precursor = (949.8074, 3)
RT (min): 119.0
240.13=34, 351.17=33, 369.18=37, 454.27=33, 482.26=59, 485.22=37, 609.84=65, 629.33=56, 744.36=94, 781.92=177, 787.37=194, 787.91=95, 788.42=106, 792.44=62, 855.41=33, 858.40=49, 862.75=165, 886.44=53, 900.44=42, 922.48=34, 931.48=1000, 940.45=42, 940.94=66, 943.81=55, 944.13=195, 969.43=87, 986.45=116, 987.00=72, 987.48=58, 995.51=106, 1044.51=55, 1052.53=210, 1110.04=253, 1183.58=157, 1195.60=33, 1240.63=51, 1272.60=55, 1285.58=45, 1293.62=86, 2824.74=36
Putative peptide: (pyro)-QKELFDNQPSDSSVAAQARPPAPAPSR (0.90)
Modifications: cyclisation to pyroglutamate on the N-terminus
Formula: C122H191N37O42
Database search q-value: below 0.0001
Species: Drosophila melanogaster
Precursor neutral mass: 2846.400 Da
Fragment assignments: y_8 (792.44) | y_12 2+ (609.84) | y_16 2+ (781.92) | y_19 2+ (931.48) | y_20 2+ (995.51) | y_21 2+ (1052.53) | y_22 2+ (1110.04) | y_23 2+ (1183.58) | b_2 (240.13) | b_3 (369.18) | b_4 (482.26) | b_5 (629.33) | b_6 (744.36) | b_7 (858.40) | b_8 (986.45) | b_11 (1285.58) | y_19-H2O 2+ (922.48) | y_20-NH3 2+ (987.00) | b_3-H2O (351.17) | b_8-NH3 (969.43) | b_8-NH3 2+ (485.22) | a_4 (454.27) | precursor-H2O 3+ (943.81) | precursor-NH3 3+ (944.13)

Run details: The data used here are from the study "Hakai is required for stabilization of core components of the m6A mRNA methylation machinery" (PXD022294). Sampled organism(s): Drosophila melanogaster. The sample: strain: S2R+; material: cells; genotype: control knockdown (lacZ dsRNA). The peptides come from proteins digested with trypsin. These are HCD spectra acquired on Q Exactive Plus.